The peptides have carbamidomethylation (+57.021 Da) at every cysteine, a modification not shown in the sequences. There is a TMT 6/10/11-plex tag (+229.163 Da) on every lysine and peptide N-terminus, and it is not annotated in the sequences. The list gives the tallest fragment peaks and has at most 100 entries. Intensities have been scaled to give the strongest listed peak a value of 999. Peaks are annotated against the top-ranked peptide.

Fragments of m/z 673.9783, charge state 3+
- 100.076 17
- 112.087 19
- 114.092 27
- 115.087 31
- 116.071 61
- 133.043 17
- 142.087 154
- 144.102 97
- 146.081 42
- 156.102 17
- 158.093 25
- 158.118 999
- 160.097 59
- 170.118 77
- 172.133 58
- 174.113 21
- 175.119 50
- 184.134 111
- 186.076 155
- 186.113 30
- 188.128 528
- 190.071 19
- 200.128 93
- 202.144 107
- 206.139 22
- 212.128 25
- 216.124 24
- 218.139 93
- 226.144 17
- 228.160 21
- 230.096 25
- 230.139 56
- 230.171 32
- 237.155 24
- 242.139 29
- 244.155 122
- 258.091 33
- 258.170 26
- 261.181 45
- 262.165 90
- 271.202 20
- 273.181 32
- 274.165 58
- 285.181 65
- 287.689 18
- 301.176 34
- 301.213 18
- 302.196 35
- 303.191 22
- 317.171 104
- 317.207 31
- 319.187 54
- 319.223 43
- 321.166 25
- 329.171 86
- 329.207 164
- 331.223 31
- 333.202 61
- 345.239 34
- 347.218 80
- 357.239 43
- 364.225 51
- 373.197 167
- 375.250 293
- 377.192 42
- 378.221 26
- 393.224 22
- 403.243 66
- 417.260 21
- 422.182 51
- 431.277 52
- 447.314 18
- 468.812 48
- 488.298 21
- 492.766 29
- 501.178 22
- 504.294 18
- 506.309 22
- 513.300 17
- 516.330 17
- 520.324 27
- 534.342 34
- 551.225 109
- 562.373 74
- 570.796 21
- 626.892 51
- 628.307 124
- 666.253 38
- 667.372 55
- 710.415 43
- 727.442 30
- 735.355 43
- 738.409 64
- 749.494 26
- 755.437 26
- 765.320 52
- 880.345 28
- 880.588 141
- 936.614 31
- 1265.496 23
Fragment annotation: y1 +R 175.119, y3 +CS 422.182, y4 +E 551.225, y5 +D 666.253, y6 +V 765.320, y7 +D 880.345, y10 +PCQ 1265.496, b2++ +SR 237.155, b6 755.437, b6++ 378.221, b9++ +PCQ 570.796, b10++ +D 628.307, b12++ +VD 735.355, y1-NH3 158.093, b3-NH3 513.300, b5-NH3 667.372, b6-NH3 738.409, a6 727.442, immonium R-NH3 112.087, immonium C(cam) 133.043, intact tag 230.171
Match: SRGPGAPCQDVDECSR
P(correct): 90%
Runners-up: none
Monoisotopic mass: 2018.9101 Da
Mass error: +1.5 ppm
Matched intensity: 13%
Source protein: Latent-transforming growth factor beta-binding protein 4 (Ltbp4, Q8K4G1)
Species: Mus musculus
Precursor neutral mass: 2018.913 Da

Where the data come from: Organism of origin: Mus musculus. Sample conditions: strain: C57BL/6 background; material: tibialis anterior muscle; health: mixed: healthy and Duchenne muscular dystrophy models; time: 16 weeks of age; multiplexed genotypes: wild type, mdx, mdx52 (3 mice each); fraction: IEF fraction 60. Digest: trypsin. Instrument used: Q Exactive. Fragmentation used: HCD.